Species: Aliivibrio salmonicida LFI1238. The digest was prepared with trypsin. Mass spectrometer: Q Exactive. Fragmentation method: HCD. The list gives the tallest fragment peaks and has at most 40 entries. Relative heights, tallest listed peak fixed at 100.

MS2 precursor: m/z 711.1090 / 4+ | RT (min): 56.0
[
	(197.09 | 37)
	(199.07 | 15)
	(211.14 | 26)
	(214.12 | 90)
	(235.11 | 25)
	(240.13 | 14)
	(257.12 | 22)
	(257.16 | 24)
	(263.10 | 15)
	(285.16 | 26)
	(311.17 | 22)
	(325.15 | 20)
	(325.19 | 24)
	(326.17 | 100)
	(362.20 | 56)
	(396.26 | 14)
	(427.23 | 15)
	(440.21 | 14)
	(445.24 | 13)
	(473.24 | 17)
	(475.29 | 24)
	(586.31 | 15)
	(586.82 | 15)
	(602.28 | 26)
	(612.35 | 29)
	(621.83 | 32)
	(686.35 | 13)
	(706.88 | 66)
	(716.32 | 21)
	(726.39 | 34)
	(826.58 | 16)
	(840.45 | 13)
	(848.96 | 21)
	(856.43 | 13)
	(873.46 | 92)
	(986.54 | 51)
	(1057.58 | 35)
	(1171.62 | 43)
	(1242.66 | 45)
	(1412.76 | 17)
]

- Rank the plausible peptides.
  1) VNPIDFENSEGNLGLANAIFNHLSQK, 99%

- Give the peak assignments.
  197.09 → b2-NH3
211.14 → int(PI)
214.12 → b2
235.11 → int(DF-CO)
257.12 → int(ANA)
257.16 → y2-H2O
263.10 → int(DF)
285.16 → int(GNL)
311.17 → b3
325.19 → int(NPI)
326.17 → int(PID)
362.20 → y3
440.21 → int(NPID)
473.24 → int(PIDF)
475.29 → y4
586.31 → y10++
586.82 → y10++ M+1
602.28 → int(PIDFE)
612.35 → y5
621.83 → y11++
686.35 → b6
706.88 → y13++
716.32 → int(PIDFEN)
726.39 → y6
840.45 → y16-NH3++
848.96 → y16++
856.43 → y7-NH3
873.46 → y7
986.54 → y8
1057.58 → y9
1171.62 → y10
1242.66 → y11
1412.76 → y13

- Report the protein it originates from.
  Adenylosuccinate lyase (purB, B6EIL0), residues 303 to 328.

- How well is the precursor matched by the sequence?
  The expected m/z is 711.1096, making the error -0.9 ppm.

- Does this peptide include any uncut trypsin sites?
  No missed sites.